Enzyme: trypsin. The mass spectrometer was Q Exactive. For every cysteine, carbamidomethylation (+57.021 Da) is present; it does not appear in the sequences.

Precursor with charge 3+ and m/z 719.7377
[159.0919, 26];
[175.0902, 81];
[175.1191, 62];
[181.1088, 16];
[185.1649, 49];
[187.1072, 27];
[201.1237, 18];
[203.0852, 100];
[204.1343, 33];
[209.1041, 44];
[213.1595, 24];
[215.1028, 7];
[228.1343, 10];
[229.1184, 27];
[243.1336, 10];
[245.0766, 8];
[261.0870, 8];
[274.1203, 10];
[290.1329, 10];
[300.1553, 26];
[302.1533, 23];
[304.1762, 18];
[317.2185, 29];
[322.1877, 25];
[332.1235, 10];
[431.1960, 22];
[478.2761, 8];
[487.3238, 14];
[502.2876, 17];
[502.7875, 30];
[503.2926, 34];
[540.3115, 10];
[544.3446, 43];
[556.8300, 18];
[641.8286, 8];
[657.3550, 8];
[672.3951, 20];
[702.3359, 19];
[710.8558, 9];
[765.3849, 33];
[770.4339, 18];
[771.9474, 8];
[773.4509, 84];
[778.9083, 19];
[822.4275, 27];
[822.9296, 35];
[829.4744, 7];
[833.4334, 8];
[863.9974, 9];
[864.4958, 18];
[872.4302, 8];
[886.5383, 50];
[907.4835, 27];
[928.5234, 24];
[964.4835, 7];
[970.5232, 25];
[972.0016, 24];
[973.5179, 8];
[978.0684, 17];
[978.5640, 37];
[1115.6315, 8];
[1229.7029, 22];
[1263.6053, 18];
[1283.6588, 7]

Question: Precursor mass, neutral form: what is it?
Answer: The neutral mass is 2156.191 Da, from (m/z − 1.00728) × 3.

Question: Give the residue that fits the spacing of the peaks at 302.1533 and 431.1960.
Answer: Gap 129.0427: glutamate (E), residue mass 129.0426.

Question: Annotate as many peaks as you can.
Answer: 204.1343 (y2 +GK) | 317.2185 (y3 +I) | 487.3238 (y5 +GL) | 544.3446 (y6 +G) | 773.4509 (y8 +TQ) | 886.5383 (y9 +I) | 771.9474 (y15^2+) | 978.0684 (y19^2+) | 203.0852 (b2 +AM) | 302.1533 (b3 +V) | 431.1960 (b4 +E) | 928.5234 (b9) | 187.1072 (y2-NH3) | 175.0902 (a2) | 228.1343 (GGL internal) | 300.1553 (VEA internal) | 978.5640 (y19^2+ isotope)

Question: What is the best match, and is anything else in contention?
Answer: AMVEALKKGDEVITQGGLIGK [99%]